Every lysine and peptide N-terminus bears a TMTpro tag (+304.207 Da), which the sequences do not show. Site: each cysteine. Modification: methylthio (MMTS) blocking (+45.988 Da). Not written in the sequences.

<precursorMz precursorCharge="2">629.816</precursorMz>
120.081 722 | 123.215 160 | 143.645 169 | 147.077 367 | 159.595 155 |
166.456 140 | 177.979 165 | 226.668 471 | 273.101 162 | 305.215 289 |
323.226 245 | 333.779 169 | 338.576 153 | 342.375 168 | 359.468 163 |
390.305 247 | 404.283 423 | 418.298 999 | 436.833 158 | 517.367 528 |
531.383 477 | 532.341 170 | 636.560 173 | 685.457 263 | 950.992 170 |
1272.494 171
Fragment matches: y1 at 147.08; b1 at 418.30; b2 at 531.38; b4 at 685.46; a1 at 390.31; immonium F at 120.08; intact tag at 305.22
Leading candidate: IIPGFMCQ (95%)
Matched intensity: 45% | Backbone bonds with an ion: 4 of 7 | Precursor neutral mass: 1257.617 Da | Termini: one end was not made by the enzyme

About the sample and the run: In terms of species, the sample is from Homo sapiens. The sample: strain: LNCaP; material: nuclear lysate. Digestion enzyme: trypsin. Acquisition details: instrument Orbitrap Exploris 480, fragmentation HCD.